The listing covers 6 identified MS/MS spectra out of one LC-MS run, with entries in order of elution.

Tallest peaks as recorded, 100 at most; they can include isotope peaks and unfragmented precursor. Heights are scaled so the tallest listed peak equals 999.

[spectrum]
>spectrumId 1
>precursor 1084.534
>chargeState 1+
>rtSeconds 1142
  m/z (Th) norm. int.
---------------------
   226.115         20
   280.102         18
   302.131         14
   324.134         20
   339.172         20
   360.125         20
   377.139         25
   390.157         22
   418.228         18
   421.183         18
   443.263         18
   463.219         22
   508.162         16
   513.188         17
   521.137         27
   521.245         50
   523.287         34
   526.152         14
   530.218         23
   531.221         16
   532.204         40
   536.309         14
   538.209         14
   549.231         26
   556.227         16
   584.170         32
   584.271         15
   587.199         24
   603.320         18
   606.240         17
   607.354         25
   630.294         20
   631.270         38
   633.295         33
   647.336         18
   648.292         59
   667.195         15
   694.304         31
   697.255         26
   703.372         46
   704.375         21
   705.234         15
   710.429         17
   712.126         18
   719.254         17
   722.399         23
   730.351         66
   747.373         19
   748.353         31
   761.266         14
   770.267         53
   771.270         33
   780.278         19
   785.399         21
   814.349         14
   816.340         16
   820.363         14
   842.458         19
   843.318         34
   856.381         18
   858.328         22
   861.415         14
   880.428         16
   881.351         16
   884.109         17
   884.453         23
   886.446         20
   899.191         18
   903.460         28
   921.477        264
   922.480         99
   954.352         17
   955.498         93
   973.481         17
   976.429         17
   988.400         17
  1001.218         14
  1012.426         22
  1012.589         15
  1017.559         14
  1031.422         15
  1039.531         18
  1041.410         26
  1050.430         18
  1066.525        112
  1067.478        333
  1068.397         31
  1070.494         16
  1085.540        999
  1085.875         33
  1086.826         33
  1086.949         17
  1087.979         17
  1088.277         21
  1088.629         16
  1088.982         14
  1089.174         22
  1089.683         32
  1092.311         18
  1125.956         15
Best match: EAYNAVVRY (almost certain)
From protein: Formin-like protein 3 (FMNL3, Q8IVF7); Stretches of unproven order: Y3-N4
Assignments: 532.204 b5-NH3, 536.309 y4, 549.231 b5, 607.354 y5, 630.294 b6-H2O, 631.270 b6-NH3, 648.292 b6, 730.351 b7-NH3, 747.373 b7, 884.453 y7, 886.446 b8-NH3, 903.460 b8, 955.498 y8, 1066.525 prec-H2O

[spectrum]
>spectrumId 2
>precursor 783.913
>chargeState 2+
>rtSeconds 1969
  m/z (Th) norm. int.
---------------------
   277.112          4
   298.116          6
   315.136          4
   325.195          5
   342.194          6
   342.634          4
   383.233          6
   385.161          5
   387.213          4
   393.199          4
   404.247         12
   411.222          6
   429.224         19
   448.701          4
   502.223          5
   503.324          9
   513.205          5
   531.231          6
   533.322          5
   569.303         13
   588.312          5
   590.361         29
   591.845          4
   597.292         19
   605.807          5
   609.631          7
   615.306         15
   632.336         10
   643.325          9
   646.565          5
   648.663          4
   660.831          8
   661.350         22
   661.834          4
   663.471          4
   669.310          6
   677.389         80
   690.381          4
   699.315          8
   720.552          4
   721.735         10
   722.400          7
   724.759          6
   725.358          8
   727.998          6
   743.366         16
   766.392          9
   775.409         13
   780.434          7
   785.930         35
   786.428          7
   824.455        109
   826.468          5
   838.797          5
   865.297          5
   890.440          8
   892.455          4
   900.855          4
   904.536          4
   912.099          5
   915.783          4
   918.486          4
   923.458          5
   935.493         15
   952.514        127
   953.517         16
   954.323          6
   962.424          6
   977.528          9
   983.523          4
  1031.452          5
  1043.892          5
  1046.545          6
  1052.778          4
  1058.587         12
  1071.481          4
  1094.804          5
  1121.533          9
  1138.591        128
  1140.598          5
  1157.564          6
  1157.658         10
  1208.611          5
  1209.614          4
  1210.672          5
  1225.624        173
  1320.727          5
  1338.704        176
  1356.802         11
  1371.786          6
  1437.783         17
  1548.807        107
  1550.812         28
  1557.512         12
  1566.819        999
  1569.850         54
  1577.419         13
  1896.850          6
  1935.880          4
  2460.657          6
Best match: EVLSWQFSSVTKR (almost certain)
From protein: Signal transducer and activator of transcription 1-alpha/beta (STAT1, P42224); Stretches of unproven order: V10-R13
Assignments: 411.222 b4-H2O, 503.324 y4, 590.361 y5, 597.292 b5-H2O, 615.306 b5, 677.389 y6, 725.358 b6-H2O, 743.366 b6, 824.455 y7, 890.440 b7, 935.493 y8-NH3, 952.514 y8, 953.517 y8 isotope, 1138.591 y9, 1225.624 y10, 1338.704 y11, 1437.783 y12, 1566.819 prec

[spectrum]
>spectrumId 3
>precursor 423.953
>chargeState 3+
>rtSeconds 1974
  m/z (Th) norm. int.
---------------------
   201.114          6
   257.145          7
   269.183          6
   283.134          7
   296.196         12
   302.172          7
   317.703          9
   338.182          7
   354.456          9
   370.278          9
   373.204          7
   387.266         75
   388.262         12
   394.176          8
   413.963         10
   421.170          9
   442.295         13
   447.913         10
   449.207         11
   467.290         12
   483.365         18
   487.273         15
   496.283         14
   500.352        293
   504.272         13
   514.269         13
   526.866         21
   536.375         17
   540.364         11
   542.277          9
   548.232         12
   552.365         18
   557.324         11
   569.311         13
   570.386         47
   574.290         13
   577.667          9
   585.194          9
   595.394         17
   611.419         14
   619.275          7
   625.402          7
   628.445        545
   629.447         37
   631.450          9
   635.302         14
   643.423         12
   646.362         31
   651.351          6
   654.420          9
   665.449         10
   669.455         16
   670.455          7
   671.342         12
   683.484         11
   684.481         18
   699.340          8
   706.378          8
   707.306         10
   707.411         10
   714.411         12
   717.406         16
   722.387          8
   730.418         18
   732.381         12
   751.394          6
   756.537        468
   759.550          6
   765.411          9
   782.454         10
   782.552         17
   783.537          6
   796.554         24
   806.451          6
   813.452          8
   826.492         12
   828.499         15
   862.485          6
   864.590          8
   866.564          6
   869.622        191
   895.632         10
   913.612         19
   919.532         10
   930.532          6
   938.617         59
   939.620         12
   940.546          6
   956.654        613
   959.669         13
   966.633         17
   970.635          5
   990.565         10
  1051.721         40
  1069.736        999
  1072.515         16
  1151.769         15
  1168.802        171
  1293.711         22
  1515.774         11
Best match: TVISLKKLIVR (almost certain)
From protein: A-kinase anchor protein 13 (AKAP13, Q12802); Stretches of unproven order: I9-R11
Assignments: 296.196 b3-H2O, 370.278 LKK internal, 387.266 y3, 442.295 b8^2+, 483.365 LKKL internal, 500.352 y4, 611.419 y5-NH3, 628.445 y5, 629.447 y5 isotope, 756.537 y6, 866.564 b8-NH3, 869.622 y7, 956.654 y8, 1051.721 y9-H2O, 1069.736 y9, 1151.769 y10-NH3, 1168.802 y10

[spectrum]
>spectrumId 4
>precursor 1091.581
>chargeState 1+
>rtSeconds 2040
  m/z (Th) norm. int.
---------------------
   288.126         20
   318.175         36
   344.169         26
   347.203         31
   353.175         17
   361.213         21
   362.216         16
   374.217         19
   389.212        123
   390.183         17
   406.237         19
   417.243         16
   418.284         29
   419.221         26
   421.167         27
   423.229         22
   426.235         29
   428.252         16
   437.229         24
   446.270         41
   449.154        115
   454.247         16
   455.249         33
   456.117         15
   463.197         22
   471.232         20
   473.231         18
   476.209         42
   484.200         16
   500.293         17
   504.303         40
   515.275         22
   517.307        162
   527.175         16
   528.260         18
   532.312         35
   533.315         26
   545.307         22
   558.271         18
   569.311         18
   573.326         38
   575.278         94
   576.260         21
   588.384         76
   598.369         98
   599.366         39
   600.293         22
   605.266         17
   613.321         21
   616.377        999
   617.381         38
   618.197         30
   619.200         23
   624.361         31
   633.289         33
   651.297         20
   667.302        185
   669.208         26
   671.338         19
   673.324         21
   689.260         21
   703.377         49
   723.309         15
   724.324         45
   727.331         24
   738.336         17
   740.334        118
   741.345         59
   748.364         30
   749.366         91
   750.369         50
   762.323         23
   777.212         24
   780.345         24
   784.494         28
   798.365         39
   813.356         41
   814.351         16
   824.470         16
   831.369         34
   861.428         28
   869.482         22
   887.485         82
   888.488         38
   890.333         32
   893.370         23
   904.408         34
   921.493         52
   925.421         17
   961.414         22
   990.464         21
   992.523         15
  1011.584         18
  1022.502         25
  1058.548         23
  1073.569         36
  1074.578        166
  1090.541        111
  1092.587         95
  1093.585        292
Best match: AVFAKVPSSW (almost certain)
From protein: Schlafen family member 5 (SLFN5, Q08AF3); Stretches of unproven order: A1-V2, P7-S9
Assignments: 318.175 b3, 347.203 FAK internal, 389.212 b4, 446.270 VFAK internal, 476.209 y4, 500.293 b5-NH3, 517.307 b5, 575.278 y5, 588.384 a6, 598.369 b6-H2O, 599.366 b6-H2O isotope, 616.377 b6, 617.381 b6 isotope, 703.377 y6, 869.482 b9-H2O, 887.485 b9, 888.488 b9 isotope, 921.493 y8, 1073.569 prec-H2O, 1074.578 prec-NH3

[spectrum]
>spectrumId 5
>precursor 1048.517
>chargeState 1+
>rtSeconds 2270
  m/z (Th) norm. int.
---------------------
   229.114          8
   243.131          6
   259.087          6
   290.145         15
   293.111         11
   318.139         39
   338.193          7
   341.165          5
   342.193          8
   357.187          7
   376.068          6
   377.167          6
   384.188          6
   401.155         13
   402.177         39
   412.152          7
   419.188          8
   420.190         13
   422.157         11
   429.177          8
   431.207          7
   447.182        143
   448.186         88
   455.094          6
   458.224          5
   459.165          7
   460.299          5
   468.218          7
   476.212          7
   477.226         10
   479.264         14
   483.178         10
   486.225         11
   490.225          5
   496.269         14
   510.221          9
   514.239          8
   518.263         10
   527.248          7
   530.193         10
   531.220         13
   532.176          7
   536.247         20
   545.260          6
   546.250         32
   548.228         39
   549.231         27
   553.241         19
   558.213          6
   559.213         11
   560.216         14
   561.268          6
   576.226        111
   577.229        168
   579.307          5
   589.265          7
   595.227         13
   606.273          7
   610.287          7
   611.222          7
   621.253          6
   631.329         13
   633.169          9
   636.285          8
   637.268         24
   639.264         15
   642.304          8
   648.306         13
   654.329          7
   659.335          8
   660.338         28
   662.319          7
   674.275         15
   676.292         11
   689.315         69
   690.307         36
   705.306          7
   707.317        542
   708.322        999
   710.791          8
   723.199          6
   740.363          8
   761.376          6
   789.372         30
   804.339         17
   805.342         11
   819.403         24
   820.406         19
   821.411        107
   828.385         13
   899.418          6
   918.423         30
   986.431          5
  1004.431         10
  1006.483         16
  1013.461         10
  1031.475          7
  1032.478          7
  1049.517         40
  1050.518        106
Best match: EVIPGYEEL (highly likely)
From protein: Cytoplasmic FMR1-interacting protein 2 (CYFIP2, Q96F07); Stretches of unproven order: E1-V2, E7-L9
Assignments: 229.114 b2, 243.131 y2-H2O, 342.193 b3, 422.157 YEE internal, 447.182 PGYE internal, 448.186 PGYE internal isotope, 496.269 b5, 553.241 y4, 576.226 PGYEE internal, 610.287 y5, 659.335 b6, 689.315 y6-H2O, 690.307 y6-H2O isotope, 707.317 y6, 899.418 b8-H2O, 1031.475 prec-NH3, 1032.478 prec-NH3 isotope

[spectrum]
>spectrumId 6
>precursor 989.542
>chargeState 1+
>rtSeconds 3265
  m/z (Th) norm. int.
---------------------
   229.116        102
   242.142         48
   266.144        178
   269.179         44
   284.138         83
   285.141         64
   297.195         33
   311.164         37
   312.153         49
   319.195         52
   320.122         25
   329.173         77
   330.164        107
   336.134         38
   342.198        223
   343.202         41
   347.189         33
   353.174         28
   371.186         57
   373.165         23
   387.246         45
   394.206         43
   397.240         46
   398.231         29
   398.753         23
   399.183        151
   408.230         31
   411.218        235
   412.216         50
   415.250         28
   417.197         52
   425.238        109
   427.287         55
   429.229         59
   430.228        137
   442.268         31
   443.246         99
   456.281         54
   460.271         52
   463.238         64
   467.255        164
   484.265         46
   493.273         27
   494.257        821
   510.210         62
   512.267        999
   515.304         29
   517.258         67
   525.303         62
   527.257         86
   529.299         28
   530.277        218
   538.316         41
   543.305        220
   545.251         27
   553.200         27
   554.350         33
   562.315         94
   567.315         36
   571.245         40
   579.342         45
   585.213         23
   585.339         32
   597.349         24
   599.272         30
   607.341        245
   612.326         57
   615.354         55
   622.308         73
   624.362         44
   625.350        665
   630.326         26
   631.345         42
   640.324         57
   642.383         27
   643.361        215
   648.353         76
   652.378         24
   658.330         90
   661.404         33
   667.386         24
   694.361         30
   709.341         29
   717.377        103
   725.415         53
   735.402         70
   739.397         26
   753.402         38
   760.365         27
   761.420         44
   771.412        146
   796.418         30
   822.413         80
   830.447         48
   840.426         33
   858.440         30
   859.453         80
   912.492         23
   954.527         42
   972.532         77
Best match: DIISTLQSL (almost certain)
From protein: Histone acetyltransferase KAT8 (KAT8, Q9H7Z6); Stretches of unproven order: D1-I2
Assignments: 229.116 b2, 329.173 y3-H2O, 342.198 b3, 343.202 b3 isotope, 347.189 y3, 411.218 b4-H2O, 412.216 b4-H2O isotope, 415.250 IIST internal, 429.229 b4, 430.228 STLQ internal, 442.268 y4-H2O, 443.246 y4-NH3, 460.271 y4, 512.267 b5-H2O, 530.277 b5, 543.305 y5-H2O, 625.350 b6-H2O, 643.361 b6, 648.353 y6, 753.402 b7-H2O, 761.420 y7, 771.412 b7, 830.447 a8, 840.426 b8-H2O, 858.440 b8

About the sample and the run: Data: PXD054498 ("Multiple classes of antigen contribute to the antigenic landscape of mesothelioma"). Species: Homo sapiens. The study maps the HLA class I immunopeptidome of mesothelioma to find candidate vaccine antigens such as cancer-testis antigens, endogenous retrovirus peptides and modified peptides. This deposit holds four pleural effusion cell samples, one per patient with epithelioid mesothelioma, each analysed once; there is no control group. No protease step here; the peptides were measured undigested. MS instrument: Bruker Daltonics timsTOF series.